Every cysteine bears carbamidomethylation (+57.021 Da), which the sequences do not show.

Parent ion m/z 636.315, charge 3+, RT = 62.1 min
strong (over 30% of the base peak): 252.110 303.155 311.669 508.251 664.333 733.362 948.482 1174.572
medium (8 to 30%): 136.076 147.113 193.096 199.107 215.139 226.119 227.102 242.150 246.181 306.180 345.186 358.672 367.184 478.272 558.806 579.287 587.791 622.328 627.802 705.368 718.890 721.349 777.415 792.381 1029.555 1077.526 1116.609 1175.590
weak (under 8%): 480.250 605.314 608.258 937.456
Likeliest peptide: STRYPQPEGNLGETMVK
Match probability: 99%
Modifications: none; Elemental formula: C81H131N23O28S; Bonds covered: 11 of 16; From protein: Endophilin-A (NEMVEDRAFT_v1g194841, A7SYP4); Organism: Nematostella vectensis
Fragment annotation:
- imm(Y), 136.076
- y1+, 147.113
- PE-CO internal, 199.107
- PQ internal, 226.119
- PE internal, 227.102
- y2+, 246.181
- b5++, 303.155
- b3+, 345.186
- b6-NH3++, 358.672
- b6++, 367.184
- y4+, 478.272
- b4+, 508.251
- y11++, 587.791
- y6+, 664.333
- a6+, 705.368
- b6+, 733.362
- y7+, 777.415
- y9+, 948.482
- y10+, 1077.526
- y11+, 1174.572

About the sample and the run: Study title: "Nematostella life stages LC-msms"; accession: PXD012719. Organism(s): Nematostella vectensis. Cleaved with trypsin. These are HCD spectra acquired on Q Exactive.